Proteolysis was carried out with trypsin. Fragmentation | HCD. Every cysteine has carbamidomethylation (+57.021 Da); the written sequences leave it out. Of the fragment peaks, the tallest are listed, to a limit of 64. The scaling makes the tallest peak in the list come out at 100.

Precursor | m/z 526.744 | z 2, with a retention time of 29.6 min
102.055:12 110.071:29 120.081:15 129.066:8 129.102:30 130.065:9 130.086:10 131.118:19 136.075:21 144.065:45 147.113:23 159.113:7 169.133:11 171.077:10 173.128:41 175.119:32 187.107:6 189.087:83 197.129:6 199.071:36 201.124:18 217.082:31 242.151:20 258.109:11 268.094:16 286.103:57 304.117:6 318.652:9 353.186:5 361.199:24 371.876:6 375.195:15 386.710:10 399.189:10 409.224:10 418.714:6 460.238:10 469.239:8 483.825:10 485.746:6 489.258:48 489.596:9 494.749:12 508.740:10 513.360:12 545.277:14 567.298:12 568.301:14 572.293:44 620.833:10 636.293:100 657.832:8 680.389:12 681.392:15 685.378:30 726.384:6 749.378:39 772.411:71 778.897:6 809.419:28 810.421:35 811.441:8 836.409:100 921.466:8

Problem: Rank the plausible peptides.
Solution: DTSIM[Oxidation]QWR (confidence 99%)

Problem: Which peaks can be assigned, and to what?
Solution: 636.293 = y(4), 836.409 = y(6), 189.087 = a(2), 772.411 = y(6)-64, 286.103 = b(3)-18, 489.258 = y(3), 572.293 = y(4)-64, 173.128 = int. SI-28, 749.378 = y(5), 199.071 = b(2)-18, 175.119 = y(1), 217.082 = b(2), 685.378 = y(5)-64, 361.199 = y(2), 201.124 = int. SI, 375.195 = y(5)(2+), 494.749 = precursor-64(2+), 399.189 = b(4)-18, 386.710 = y(6)-64(2+), 318.652 = y(4)(2+), 469.239 = y(7)(2+), 418.714 = y(6)(2+), 304.117 = b(3)

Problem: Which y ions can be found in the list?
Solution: y1, y2, y3, y4, y5, y6 and y7.

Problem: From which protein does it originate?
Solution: Echinoderm microtubule-associated protein-like 1 (EML1, O00423), residues 806 to 813.

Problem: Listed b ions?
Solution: b2 and b3.